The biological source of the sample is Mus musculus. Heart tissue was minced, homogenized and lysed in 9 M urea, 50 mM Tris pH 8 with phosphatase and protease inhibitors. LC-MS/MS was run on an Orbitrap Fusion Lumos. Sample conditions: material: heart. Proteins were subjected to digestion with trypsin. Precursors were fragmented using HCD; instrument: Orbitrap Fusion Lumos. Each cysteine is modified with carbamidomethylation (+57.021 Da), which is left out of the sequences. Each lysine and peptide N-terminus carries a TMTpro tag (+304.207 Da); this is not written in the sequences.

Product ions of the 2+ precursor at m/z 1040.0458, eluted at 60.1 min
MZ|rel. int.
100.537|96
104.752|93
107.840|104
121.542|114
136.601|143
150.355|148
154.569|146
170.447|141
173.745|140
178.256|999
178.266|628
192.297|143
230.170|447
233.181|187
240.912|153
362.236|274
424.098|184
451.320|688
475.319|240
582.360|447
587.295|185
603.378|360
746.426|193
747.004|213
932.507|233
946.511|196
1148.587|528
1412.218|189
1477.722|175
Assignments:
mz,ion
451.320,y1
582.360,y2
362.236,b1
475.319,b2
603.378,b3
1148.587,b8
Sequence: GLQTQNSDWYMK (99%)
Mods: only the fixed ones
Molecular formula: C80[13C]14H145N19[15N]4O27S
Matched intensity: 33%
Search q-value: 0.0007
Neutral mass: 2078.077 Da